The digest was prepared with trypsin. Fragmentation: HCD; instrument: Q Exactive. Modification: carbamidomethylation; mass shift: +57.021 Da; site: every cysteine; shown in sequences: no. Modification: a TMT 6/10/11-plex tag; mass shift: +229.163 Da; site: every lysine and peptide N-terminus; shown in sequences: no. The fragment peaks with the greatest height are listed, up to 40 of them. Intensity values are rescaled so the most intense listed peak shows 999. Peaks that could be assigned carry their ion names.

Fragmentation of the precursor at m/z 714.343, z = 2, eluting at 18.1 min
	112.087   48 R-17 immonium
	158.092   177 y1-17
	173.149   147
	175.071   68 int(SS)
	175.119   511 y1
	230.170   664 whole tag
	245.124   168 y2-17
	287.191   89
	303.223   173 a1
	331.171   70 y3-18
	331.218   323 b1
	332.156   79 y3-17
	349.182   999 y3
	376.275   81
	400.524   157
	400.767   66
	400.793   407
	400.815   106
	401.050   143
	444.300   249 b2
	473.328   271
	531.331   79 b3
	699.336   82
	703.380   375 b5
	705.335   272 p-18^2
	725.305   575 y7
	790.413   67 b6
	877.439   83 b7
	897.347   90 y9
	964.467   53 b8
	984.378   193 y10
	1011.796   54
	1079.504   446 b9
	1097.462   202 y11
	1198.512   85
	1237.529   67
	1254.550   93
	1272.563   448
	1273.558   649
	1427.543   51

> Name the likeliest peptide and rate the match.
#1 TLSGDSSSDSSR - 0.99

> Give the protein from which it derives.
[histone H3]-dimethyl-L-lysine(36) demethylase (Kdm2a, A6HYX1), residues 420 to 431.

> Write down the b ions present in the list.
b1, b2, b3, b5, b6, b7, b8 and b9.

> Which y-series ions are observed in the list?
y1, y3, y7, y9, y10 and y11.